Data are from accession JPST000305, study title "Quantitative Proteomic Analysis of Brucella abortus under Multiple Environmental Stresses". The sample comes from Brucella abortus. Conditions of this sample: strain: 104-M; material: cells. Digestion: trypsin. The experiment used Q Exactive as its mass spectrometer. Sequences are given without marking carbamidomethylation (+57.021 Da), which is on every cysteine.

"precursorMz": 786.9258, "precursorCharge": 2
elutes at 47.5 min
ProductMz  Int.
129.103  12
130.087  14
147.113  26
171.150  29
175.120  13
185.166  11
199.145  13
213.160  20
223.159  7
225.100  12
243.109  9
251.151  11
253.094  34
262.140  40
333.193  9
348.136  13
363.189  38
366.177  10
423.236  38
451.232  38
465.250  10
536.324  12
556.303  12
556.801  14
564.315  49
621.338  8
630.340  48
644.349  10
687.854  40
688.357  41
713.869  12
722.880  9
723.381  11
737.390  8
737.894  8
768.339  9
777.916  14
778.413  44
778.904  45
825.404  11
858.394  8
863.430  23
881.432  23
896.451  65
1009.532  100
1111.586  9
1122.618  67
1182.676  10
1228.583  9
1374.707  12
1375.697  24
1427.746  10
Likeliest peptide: not identified
Neutral mass: 1571.837 Da